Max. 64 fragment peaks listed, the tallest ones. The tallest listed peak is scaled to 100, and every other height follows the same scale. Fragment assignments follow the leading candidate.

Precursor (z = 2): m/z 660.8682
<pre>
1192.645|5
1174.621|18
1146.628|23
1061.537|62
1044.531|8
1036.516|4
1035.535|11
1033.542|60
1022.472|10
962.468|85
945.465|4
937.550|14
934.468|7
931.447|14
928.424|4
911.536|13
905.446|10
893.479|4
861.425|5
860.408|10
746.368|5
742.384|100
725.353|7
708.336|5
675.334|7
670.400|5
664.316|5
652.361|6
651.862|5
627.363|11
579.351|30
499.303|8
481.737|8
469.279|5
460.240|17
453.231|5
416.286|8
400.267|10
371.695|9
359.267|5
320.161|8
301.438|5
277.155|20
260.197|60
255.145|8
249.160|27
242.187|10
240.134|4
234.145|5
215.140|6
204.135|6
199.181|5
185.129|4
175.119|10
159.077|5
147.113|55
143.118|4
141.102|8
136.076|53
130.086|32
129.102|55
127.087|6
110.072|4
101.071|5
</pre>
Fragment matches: y1 at 147.113, y2 at 260.197, y3 at 359.267, y4 at 416.286, y5 at 579.351, y8 at 893.479, b4 at 499.303, b5 at 627.363, b6 at 742.384, b6(2+) at 371.695, b7 at 905.446, b7(2+) at 453.231, b8 at 962.468, b8(2+) at 481.737, b9 at 1061.537, b10 at 1174.621, y1-18 at 129.102, y1-17 at 130.086, y2-18 at 242.187, b6-17 at 725.353, a3 at 400.267, a8 at 934.468, a9 at 1033.542, a10 at 1146.628, p-18(2+) at 651.862, internal IA at 185.129, internal TI at 215.140, internal YGV at 320.161, Q immonium at 101.071, Y immonium at 136.076, p-18(2+)+i at 652.361
ID: (+57.02)-RTIAQDYGVLK
Estimated confidence: outside chance
Precursor neutral mass: 1319.722 Da

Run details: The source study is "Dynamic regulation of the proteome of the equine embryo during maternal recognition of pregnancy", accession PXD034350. Species: Equus caballus. Experimental condition: material: embryo (conceptus). Proteins were subjected to digestion with trypsin. Spectra from Q Exactive HF, fragmentation method HCD.